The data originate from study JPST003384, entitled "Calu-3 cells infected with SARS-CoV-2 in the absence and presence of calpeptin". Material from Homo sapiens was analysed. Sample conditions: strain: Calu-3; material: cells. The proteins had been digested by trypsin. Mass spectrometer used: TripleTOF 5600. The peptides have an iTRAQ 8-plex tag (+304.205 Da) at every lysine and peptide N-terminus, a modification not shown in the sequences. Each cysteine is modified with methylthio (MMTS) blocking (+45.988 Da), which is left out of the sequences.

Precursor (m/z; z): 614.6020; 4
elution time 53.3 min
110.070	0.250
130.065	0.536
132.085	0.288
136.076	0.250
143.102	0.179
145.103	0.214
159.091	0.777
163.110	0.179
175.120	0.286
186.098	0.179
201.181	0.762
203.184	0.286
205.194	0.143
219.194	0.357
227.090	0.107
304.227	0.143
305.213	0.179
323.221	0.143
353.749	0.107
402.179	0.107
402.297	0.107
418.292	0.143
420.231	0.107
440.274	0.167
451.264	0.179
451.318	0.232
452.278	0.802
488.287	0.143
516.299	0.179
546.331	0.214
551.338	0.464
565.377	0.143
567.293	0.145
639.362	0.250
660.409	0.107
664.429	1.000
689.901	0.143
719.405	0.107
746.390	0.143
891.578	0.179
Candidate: FVLINWTGEGVNDVRK, probability 90%
Modifications: only the fixed ones
Calculated monoisotopic mass: 2454.3845 Da
Error: -2.3 ppm
Backbone bonds with an ion: 7 of 15
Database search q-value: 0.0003
Protein's organism: Homo sapiens
Precursor neutral mass: 2454.379 Da
Matched peaks: 664.429 is b3, 452.278 is b1, 159.091 is W immonium, 639.362 is y9^2, 451.318 is y1, 546.331 is y7^2, 305.213 is whole tag, 891.578 is b5, 353.749 is y3^2, 402.179 is int(NWT)